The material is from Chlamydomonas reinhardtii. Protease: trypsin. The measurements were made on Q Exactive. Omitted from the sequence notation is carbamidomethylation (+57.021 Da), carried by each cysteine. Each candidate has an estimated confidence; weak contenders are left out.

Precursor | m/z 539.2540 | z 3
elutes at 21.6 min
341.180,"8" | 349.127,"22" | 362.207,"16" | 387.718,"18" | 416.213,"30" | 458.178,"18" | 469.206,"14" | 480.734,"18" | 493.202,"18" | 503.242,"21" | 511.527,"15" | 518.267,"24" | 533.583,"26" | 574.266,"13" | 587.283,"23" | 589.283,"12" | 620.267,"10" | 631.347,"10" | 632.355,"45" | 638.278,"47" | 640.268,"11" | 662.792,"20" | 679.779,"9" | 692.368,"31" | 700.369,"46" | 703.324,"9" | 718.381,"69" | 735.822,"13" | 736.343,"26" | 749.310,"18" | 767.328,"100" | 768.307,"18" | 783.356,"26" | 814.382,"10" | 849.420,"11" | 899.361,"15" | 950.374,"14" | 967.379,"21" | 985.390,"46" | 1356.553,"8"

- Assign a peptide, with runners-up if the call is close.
  M[Oxidation]KELLSMEEM[Oxidation]NTK (99%)

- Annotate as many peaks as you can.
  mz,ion
362.207,y3
638.278,y5
767.328,y6
985.390,y8
493.202,y8++
518.267,b4
631.347,b5
718.381,b6
849.420,b7
620.267,y5-H2O
703.324,y6-CH4SO
749.310,y6-H2O
967.379,y8-H2O
341.180,b3-CH4SO
700.369,b6-H2O
416.213,b7-H2O++
480.734,b8-H2O++
533.583,p-NH3+++

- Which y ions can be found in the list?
  y3, y5, y6 and y8.